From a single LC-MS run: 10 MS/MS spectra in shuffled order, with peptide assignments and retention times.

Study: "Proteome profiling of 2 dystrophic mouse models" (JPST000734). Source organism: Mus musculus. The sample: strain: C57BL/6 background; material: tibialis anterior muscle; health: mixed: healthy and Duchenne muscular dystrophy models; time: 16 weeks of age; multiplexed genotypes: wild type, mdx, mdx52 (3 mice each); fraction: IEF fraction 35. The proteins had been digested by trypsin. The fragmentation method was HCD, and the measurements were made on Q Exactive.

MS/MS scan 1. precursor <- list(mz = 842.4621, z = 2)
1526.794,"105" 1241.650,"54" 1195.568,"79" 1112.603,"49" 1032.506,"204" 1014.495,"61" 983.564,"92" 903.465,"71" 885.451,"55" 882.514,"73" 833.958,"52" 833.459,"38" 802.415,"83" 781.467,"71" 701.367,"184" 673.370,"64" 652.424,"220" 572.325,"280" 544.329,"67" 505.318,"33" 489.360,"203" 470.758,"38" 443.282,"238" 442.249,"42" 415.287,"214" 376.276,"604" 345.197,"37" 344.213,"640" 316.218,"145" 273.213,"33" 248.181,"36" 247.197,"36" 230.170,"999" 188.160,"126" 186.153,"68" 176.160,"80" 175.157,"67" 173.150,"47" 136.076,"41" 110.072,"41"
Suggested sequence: (tmt)-NVEETTEYLK(tmt)
Match confidence: very strong
Close rivals: none found
Peak annotations:
immonium Y	136.08
whole tag	230.17
a1	316.22
b1	344.21
y1	376.28
a2	415.29
b2	443.28
y2	489.36
a3	544.33
b3	572.33
y3	652.42
a4	673.37
b4	701.37
y4	781.47
b5	802.42
precursor-H2O²⁺	833.46
precursor-NH3²⁺	833.96
y5	882.51
b6-H2O	885.45
b6	903.47
y6	983.56
b7-H2O	1014.50
b7	1032.51
y7	1112.60
b8	1195.57
y8	1241.65
Eluted at 41.8 min

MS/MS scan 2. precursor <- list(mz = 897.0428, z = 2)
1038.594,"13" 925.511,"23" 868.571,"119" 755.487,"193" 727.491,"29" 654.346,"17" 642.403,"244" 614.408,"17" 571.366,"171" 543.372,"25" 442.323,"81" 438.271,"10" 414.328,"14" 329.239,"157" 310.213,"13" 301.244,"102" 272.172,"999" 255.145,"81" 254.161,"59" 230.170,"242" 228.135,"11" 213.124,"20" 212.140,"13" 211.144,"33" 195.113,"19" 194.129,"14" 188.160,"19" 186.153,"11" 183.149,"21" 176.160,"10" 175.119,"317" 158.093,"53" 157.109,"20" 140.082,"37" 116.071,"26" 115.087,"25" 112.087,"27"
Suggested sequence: (tmt)-VLEAILPLVQTDPR
Match confidence: very strong
Close rivals: none found
Peak annotations:
immonium R-NH3	112.09
y1-H2O	157.11
y1-NH3	158.09
y1	175.12
internal LP-CO	183.15
internal LP	211.14
internal VQ	228.14
whole tag	230.17
y2-H2O	254.16
y2-NH3	255.15
y2	272.17
a1	301.24
internal PLV	310.21
b1	329.24
a2	414.33
internal PLVQ	438.27
b2	442.32
a3	543.37
b3	571.37
a4	614.41
b4	642.40
internal PLVQTD	654.35
a5	727.49
b5	755.49
b6	868.57
y8	925.51
y9	1038.59
Eluted at 60.3 min

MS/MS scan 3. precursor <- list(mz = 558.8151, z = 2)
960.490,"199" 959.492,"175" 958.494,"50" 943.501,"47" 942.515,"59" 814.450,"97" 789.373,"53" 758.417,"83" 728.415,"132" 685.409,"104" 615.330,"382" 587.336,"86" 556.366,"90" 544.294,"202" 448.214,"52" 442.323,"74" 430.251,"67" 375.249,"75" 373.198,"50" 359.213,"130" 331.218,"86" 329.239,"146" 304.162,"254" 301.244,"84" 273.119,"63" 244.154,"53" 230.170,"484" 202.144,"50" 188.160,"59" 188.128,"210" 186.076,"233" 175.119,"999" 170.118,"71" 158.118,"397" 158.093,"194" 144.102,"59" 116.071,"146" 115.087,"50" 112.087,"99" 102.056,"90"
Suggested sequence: (tmt)-EANAIVDR
Match confidence: very strong
Close rivals: none found
Peak annotations:
immonium E	102.06
immonium R-NH3	112.09
y1-NH3	158.09
y1	175.12
whole tag	230.17
y2-NH3	273.12
a1	331.22
b1	359.21
b2	430.25
b3	544.29
a4	587.34
b4	615.33
b5	728.42
y7	758.42
b7	942.52
Eluted at 24.7 min

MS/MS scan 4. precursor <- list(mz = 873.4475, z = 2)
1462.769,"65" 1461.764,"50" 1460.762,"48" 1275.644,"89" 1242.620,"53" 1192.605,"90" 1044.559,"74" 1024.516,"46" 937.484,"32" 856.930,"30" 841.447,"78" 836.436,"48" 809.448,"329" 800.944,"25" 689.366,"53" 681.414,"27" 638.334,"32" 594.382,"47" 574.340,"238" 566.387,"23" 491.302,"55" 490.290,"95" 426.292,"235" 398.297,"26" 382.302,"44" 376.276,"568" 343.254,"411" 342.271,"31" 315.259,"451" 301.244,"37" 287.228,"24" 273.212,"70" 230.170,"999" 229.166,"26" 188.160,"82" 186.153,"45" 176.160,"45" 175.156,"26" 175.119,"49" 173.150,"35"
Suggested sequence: (tmt)-IM(ox)PASTFDM(ox)DK(tmt)
Match confidence: very strong
Close rivals: none found
Peak annotations:
whole tag	230.17
a1	315.26
b1	343.25
y1	376.28
b2-CH4SO	426.29
b2	490.29
y2	491.30
y3-CH4SO	574.34
b4-CH4SO	594.38
y3	638.33
b5-CH4SO	681.41
y4-CH4SO	689.37
y5-CH4SO	836.44
precursor-CH4SO²⁺	841.45
y6-CH4SO	937.48
y7-CH4SO	1024.52
b8-CH4SO	1044.56
y9-CH4SO	1192.61
Eluted at 41.3 min

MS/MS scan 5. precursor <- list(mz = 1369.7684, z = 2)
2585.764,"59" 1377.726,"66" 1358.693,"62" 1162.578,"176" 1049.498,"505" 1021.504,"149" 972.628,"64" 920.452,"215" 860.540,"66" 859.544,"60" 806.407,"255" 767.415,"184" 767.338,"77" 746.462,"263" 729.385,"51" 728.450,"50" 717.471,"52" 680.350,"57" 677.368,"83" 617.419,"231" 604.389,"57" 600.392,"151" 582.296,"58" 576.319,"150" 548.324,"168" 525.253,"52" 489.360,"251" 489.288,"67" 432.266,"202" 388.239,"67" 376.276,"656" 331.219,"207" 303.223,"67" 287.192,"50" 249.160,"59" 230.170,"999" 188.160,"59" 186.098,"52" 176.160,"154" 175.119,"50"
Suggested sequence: (tmt)-TTGSTENEILTVQYLLEQIK(tmt)
Match confidence: very strong
Close rivals: none found
Peak annotations:
whole tag	230.17
a1	303.22
b1	331.22
y1	376.28
b2	432.27
b3	489.29
y2	489.36
a4	548.32
b4	576.32
y3-NH3	600.39
y3	617.42
b5	677.37
y4-H2O	728.45
y4	746.46
b6	806.41
y5	859.54
y5 isotope	860.54
b7	920.45
y6	972.63
a8	1021.50
b8	1049.50
b9	1162.58
b11-H2O	1358.69
Eluted at 61.1 min

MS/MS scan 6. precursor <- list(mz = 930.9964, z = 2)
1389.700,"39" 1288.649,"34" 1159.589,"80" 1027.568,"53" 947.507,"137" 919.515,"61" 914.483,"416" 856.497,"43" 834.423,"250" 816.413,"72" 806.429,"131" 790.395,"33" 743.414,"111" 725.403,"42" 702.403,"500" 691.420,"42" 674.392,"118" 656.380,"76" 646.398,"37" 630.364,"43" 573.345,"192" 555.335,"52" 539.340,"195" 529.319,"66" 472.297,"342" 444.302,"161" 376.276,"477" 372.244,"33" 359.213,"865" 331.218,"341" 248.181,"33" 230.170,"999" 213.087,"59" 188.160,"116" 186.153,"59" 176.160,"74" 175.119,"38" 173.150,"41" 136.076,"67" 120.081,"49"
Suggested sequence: (tmt)-EITTC(cam)LPDYYK(tmt)
Match confidence: very strong
Close rivals: none found
Peak annotations:
immonium Y	136.08
internal PD	213.09
whole tag	230.17
a1	331.22
b1	359.21
y1	376.28
a2	444.30
b2	472.30
y2	539.34
b3-H2O	555.34
b3	573.35
a4	646.40
b4-H2O	656.38
b4	674.39
y3	702.40
a5	806.43
b5-H2O	816.41
b5	834.42
y5	914.48
a6	919.52
b6	947.51
y6	1027.57
b8	1159.59
y8	1288.65
y9	1389.70
Eluted at 49.3 min

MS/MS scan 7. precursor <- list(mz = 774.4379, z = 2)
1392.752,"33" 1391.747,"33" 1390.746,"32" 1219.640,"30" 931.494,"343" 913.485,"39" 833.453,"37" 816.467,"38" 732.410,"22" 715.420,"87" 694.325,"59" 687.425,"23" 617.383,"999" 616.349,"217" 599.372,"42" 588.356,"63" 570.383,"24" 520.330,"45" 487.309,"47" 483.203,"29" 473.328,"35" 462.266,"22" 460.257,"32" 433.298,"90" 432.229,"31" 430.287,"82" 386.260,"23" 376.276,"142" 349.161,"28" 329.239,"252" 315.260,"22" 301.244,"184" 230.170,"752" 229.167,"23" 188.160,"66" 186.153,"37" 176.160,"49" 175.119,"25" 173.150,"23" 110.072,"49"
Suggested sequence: (tmt)-VTGEVTDPSGK(tmt)
Match confidence: very strong
Close rivals: none found
Peak annotations:
whole tag	230.17
a1	301.24
b1	329.24
y1	376.28
b2	430.29
y2	433.30
b3	487.31
y3	520.33
a4	588.36
y4-H2O	599.37
b4	616.35
y4	617.38
a5	687.43
b5	715.42
y5	732.41
b6	816.47
y6	833.45
b7-H2O	913.49
b7	931.49
y10	1219.64
Eluted at 34.2 min

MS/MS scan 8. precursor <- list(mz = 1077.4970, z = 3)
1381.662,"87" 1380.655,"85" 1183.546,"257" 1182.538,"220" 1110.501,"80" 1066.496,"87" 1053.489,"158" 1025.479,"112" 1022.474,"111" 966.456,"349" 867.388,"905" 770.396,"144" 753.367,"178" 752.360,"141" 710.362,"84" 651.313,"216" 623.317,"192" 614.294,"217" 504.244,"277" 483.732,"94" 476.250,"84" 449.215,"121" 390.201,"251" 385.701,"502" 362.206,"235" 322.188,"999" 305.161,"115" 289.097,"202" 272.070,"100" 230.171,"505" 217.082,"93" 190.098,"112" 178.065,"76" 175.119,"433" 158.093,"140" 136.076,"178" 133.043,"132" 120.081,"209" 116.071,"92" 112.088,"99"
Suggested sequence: (tmt)-C(cam)NFTDVSEC(cam)QYTVTGLSPGDRYEFR
Match confidence: very strong
Close rivals: none found
Peak annotations:
immonium R-NH3	112.09
immonium F	120.08
immonium C(cam)	133.04
immonium Y	136.08
y1-NH3	158.09
y1	175.12
internal TD	217.08
whole tag	230.17
internal C(cam)Q	289.10
y2-NH3	305.16
y2	322.19
a1	362.21
y5²⁺	385.70
b1	390.20
internal RYE	449.22
a2	476.25
b2	504.24
y4	614.29
a3	623.32
b3	651.31
b4	752.36
y5-NH3	753.37
y5	770.40
b5	867.39
b6	966.46
y8-NH3	1022.47
b7	1053.49
b8	1182.54
b8 isotope	1183.55
y12-NH3	1380.66
y12-NH3 isotope	1381.66
Eluted at 49.5 min

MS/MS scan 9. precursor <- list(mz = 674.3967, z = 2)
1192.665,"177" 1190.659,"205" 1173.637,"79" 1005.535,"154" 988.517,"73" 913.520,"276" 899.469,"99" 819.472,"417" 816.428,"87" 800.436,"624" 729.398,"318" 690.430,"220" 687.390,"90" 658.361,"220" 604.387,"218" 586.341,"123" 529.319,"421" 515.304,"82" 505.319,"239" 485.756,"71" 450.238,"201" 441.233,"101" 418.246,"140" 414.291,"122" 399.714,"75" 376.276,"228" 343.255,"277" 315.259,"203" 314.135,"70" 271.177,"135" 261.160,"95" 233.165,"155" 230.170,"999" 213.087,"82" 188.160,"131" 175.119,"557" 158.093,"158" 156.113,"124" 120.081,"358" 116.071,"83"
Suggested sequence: (tmt)-LADEAALFLR
Match confidence: very strong
Close rivals: none found
Peak annotations:
immonium F	120.08
y1-NH3	158.09
y1	175.12
whole tag	230.17
internal LF-CO	233.17
internal LF	261.16
y2-NH3	271.18
a1	315.26
b1	343.26
b2	414.29
y3-NH3	418.25
b3	529.32
b4	658.36
y6	690.43
b5	729.40
b6	800.44
y7	819.47
b7	913.52
y9-NH3	988.52
y9	1005.54
Eluted at 56.7 min

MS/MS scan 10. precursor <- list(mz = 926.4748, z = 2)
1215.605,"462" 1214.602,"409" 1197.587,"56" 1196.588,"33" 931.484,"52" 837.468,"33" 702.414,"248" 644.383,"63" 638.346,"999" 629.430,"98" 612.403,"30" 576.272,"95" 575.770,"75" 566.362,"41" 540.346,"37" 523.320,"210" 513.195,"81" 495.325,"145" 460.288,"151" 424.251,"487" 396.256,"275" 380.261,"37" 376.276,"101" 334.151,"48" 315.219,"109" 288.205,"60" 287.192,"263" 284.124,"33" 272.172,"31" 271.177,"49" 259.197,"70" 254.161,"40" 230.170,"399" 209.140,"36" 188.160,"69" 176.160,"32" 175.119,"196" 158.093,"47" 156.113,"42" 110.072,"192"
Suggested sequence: (tmt)-GHVDPGENDLETALR
Match confidence: very strong
Close rivals: none found
Peak annotations:
immonium H	110.07
y1-NH3	158.09
y1	175.12
whole tag	230.17
a1	259.20
y2-NH3	271.18
internal PGE	284.12
b1	287.19
y2	288.21
a2	396.26
b2	424.25
y4	460.29
a3	495.33
internal PGEND	513.20
b3	523.32
b9²⁺	575.77
b9²⁺ isotope	576.27
b4	638.35
y6	702.41
y8	931.48
y11-H2O	1196.59
y11	1214.60
y11 isotope	1215.61
Eluted at 36.9 min